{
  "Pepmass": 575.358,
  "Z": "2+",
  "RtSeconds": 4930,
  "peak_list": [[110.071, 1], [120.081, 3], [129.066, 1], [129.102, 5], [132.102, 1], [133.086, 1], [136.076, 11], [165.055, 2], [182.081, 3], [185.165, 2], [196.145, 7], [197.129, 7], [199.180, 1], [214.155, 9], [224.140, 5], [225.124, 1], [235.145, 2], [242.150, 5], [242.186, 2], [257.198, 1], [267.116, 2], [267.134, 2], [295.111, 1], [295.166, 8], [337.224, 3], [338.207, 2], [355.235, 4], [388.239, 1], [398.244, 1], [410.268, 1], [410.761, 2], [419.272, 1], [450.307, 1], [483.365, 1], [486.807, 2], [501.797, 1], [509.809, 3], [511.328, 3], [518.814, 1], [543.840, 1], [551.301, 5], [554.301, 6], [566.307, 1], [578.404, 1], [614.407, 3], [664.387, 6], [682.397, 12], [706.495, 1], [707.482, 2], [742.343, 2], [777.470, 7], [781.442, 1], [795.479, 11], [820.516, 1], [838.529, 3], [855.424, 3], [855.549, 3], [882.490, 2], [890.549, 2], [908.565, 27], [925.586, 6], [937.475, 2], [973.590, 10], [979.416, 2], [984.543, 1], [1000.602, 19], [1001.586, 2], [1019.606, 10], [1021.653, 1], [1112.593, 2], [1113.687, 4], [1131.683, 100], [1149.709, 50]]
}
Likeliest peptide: QLLLKKMYL
Estimated confidence: 99%
Runners-up: -
Calculated mass: 1148.6991 Da | Bonds covered: 7 of 8 | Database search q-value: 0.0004 | Protein match: Signal transducer and activator of transcription 1-alpha/beta (STAT1, P42224)
Marked peaks: 132.102 -> y1; 136.076 -> imm(Y); 214.155 -> a2; 224.140 -> b2-H2O; 225.124 -> b2-NH3; 242.150 -> b2; 295.166 -> y2; 337.224 -> b3-H2O; 338.207 -> b3-NH3; 355.235 -> b3; 388.239 -> internal KKM; 398.244 -> y6^2+; 419.272 -> b7-H2O^2+; 450.307 -> b4-H2O; 483.365 -> internal LLKK; 509.809 -> b8^2+; 511.328 -> y8^2+; 551.301 -> internal KKMY; 554.301 -> y4; 578.404 -> b5-H2O; 682.397 -> y5; 706.495 -> b6-H2O; 707.482 -> b6-NH3; 795.479 -> y6; 838.529 -> b7-NH3; 855.549 -> b7; 908.565 -> y7; 1000.602 -> b8-H2O; 1001.586 -> b8-NH3; 1021.653 -> y8; 1149.709 -> prec

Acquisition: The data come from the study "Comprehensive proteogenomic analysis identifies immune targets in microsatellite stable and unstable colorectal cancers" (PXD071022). Species sampled: Homo sapiens. Sample details: material: primary tumor tissue (colon); clinical group: colorectal adenocarcinoma; extract: HLA class I peptides (W6/32 immunoprecipitation). The experiment did not involve protease digestion of the sample. Which instrument? Orbitrap Ascend.